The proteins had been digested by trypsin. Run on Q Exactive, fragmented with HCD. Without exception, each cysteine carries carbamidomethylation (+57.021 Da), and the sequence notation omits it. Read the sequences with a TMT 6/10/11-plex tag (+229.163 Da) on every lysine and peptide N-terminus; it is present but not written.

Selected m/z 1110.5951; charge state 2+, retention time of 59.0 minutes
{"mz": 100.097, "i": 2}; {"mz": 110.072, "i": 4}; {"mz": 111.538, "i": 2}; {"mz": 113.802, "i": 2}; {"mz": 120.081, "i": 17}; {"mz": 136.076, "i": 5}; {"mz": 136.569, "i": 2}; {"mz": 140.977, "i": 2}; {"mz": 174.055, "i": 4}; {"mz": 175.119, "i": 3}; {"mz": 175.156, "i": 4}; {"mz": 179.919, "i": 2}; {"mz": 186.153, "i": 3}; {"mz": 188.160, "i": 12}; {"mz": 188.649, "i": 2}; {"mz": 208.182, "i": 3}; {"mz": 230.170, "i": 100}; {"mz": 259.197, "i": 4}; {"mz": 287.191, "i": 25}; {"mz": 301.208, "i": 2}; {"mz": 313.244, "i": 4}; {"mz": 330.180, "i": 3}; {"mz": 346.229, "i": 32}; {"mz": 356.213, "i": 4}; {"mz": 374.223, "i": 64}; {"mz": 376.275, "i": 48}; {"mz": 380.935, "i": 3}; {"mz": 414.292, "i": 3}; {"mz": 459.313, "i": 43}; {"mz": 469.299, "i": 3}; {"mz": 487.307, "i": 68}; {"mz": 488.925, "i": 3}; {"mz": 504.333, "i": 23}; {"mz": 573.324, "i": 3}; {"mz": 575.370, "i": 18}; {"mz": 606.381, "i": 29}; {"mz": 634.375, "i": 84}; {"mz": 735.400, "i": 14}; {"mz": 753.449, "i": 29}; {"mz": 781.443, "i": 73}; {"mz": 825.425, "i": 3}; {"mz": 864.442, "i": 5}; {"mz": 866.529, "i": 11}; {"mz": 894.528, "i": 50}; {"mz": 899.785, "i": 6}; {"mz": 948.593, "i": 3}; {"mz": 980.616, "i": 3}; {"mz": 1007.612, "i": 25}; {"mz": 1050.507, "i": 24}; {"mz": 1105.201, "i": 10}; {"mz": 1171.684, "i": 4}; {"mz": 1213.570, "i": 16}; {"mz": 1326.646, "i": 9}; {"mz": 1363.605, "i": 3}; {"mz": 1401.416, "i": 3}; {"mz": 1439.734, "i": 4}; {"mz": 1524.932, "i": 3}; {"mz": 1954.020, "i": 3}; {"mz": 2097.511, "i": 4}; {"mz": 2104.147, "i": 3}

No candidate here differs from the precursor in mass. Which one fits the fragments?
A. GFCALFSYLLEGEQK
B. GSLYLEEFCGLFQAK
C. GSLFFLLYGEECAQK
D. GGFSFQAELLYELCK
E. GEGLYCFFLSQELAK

C, namely GSLFFLLYGEECAQK. Matched b and y ions: 3 for A, 5 for B, 16 for C, 2 for D and 2 for E.

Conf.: very high, 99%
Assigned peaks:
immonium F	120.081
immonium Y	136.076
cleaved tag	230.170
a1	259.197
b1	287.191
a2	346.229
b2-18	356.213
b2	374.223
y1	376.275
a3	459.313
b3-18	469.299
b3	487.307
y2	504.333
y3	575.370
a4	606.381
b4	634.375
y4	735.400
a5	753.449
b5	781.443
y5	864.442
a6	866.529
b6	894.528
b7	1007.612
y7	1050.507
y8	1213.570
y9	1326.646
y10	1439.734